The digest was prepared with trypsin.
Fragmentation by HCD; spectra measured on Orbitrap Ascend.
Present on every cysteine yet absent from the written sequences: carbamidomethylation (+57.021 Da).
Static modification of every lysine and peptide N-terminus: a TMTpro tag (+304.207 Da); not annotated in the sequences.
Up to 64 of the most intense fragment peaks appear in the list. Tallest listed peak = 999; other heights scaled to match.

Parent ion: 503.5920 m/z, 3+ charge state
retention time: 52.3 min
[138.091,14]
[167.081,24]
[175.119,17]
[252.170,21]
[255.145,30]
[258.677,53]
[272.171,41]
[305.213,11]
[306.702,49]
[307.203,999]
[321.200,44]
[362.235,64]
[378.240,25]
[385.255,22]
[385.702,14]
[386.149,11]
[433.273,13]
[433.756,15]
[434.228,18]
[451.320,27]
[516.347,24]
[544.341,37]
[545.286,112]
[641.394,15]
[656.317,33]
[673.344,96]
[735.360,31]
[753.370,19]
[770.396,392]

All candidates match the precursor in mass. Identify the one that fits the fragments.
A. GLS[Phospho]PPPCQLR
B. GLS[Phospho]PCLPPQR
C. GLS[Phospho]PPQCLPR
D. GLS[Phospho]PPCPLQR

Result: C, GLS[Phospho]PPQCLPR. Count of matched b and y ions: 6 for A, 5 for B, 9 for C and 6 for D.

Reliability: 0.99
Labelled peaks: 770.396 [y6], 545.286 [y4], 673.344 [y5], 362.235 [b1], 272.171 [y2], 544.341 [b3-H3PO4], 656.317 [y5-NH3], 255.145 [y2-NH3], 385.255 [y3], 753.370 [y6-NH3], 434.228 [y7^2], 175.119 [y1], 641.394 [b4-H3PO4], 385.702 [y6^2], 305.213 [intact tag], 386.149 [int(PQC)]